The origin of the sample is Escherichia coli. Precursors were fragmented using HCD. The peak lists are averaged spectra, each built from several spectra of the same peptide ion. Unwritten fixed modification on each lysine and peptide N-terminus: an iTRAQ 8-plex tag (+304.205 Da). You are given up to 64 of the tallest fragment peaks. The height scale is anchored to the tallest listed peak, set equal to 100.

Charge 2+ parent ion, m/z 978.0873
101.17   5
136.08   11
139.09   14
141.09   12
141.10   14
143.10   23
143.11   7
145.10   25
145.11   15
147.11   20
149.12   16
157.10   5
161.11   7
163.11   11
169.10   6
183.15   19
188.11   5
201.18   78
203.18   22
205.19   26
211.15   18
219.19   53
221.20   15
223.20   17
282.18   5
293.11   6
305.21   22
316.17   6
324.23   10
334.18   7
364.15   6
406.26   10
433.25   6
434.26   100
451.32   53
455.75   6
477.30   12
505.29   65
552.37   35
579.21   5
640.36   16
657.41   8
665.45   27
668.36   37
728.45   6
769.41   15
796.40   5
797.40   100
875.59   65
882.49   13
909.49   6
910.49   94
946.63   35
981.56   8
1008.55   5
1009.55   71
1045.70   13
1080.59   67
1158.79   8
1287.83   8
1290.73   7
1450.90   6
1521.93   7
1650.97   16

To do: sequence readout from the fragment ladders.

With a charge of 2+, the precursor at m/z 978.0873 amounts to 1954.160 Da as a neutral molecule.

From a start of water plus a proton (19.018), the y ions read from the C-terminal end:
y1 451.32: +432.30 = K(+304.21)
y2 552.37: +101.05 = T
y3 665.45: +113.08 = L/I
y5 875.59: +210.14 = a gap that could be L/I + P
y6 946.63: +71.04 = A
y7 1045.70: +99.07 = V
y8 1158.79: +113.09 = L/I
y9 1287.83: +129.04 = E
y10 1450.90: +163.07 = Y
y11 1521.93: +71.03 = A
How far from the last y ion to MH+? 433.24 = E with the terminal +304.21

b series (read from the N-terminus; start 1.007, a proton):
b1 434.26: +433.25 = E with the terminal +304.21
b2 505.29: +71.03 = A
b3 668.36: +163.07 = Y
b4 797.40: +129.04 = E
b5 910.49: +113.09 = L/I
b6 1009.55: +99.06 = V
b7 1080.59: +71.04 = A
b9 1290.73: +210.14 = a gap that could be L/I + P
From the end of the b ladder to the whole peptide (MH+, less water): 646.43 = unidentified residues

These singly charged ions give only part of the sequence: EAYELVA[210.14]LTK. Each L may be isoleucine.

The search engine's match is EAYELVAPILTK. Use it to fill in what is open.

210.14 = PI (calculated 210.137)
The peptide's calculated mass is 1954.160 Da.

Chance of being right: 0.99
Fragment annotation: {"434.26": "b1", "797.40": "b4", "910.49": "b5", "1009.55": "b6", "1080.59": "b7", "505.29": "b2", "875.59": "y5", "451.32": "y1", "668.36": "b3", "946.63": "y6", "552.37": "y2", "665.45": "y3", "305.21": "tag ion", "183.15": "internal-PI-CO", "211.15": "internal-PI", "640.36": "a3", "769.41": "a4", "141.10": "internal-AP-CO", "882.49": "a5", "1045.70": "y7", "477.30": "a2", "136.08": "immonium Y", "406.26": "a1", "324.23": "internal-PIL", "1158.79": "y8", "981.56": "a6", "1287.83": "y9", "1290.73": "b9", "1521.93": "y11", "1450.90": "y10", "364.15": "internal-AYE", "293.11": "internal-YE", "169.10": "internal-AP", "282.18": "internal-API"}